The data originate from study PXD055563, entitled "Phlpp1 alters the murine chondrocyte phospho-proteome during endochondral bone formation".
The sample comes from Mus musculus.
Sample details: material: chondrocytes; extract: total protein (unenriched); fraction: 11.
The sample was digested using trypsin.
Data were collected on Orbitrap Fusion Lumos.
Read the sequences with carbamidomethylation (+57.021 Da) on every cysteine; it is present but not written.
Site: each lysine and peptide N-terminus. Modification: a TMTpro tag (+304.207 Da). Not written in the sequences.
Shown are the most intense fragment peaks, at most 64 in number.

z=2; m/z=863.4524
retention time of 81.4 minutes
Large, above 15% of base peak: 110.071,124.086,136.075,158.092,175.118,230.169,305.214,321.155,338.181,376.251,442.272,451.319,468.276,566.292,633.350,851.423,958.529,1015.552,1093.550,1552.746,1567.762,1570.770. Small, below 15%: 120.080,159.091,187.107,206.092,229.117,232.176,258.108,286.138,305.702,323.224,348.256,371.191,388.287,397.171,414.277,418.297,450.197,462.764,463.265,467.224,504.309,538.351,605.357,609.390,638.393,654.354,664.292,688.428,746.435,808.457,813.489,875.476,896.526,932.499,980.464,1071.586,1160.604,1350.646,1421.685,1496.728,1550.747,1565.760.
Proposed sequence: AQELEGLDVEYR (0.99)
Precursor error: -0.2 ppm; Explained intensity: 51%; Bonds covered: 10 of 11; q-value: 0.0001; Residues whose order the peaks leave open: L7-D8
Identified fragments: 566.292 y4, 338.181 y2, 175.118 y1, 851.423 y7, 633.350 b3, 305.214 whole tag, 136.075 immonium Y, 376.251 b1, 321.155 y2-NH3, 1093.550 y9, 158.092 y1-NH3, 258.108 int. QE, 746.435 b4, 875.476 b5, 348.256 a1, 932.499 b6, 504.309 b2, 1160.604 b8, 286.138 int. GLD, 605.357 a3, 467.224 y3, 1350.646 y11, 664.292 y5-NH3, 980.464 y8, 371.191 int. QEL, 450.197 y3-NH3, 229.117 int. LD